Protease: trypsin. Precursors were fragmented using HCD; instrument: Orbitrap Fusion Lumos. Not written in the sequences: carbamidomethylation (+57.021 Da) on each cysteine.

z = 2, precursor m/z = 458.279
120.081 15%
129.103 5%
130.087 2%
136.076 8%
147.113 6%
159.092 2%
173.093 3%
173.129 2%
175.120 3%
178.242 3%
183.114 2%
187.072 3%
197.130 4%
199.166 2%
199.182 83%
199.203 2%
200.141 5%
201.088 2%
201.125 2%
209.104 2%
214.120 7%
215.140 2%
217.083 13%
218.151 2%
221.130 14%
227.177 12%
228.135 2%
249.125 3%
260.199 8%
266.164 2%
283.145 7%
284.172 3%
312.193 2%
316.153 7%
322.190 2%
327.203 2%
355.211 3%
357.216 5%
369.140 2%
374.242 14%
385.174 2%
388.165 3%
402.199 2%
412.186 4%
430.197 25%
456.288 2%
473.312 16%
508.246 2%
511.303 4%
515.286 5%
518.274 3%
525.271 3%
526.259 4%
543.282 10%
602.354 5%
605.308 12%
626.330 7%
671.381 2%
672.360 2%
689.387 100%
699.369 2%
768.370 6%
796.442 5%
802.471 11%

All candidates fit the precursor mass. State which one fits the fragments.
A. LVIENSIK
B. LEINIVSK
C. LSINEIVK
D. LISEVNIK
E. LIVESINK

LISEVNIK, option D. Tally of matched b and y ions: 3 for A, 2 for B, 4 for C, 8 for D and 5 for E.

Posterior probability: 0.99
Annotated peaks: y1-H2O 129.103 | y1-NH3 130.087 | y1 147.113 | int. IS-CO 173.129 | int. IS-H2O 183.114 | a2 199.182 | int. NI-CO 200.141 | int. IS 201.125 | int. VN 214.120 | int. SE 217.083 | b2 227.177 | int. NI 228.135 | y2 260.199 | int. SEV 316.153 | int. VNI 327.203 | y3-NH3 357.216 | y3 374.242 | int. SEVN 430.197 | y4-NH3 456.288 | y4 473.312 | y5 602.354 | y6-H2O 671.381 | y6-NH3 672.360 | y6 689.387 | y7 802.471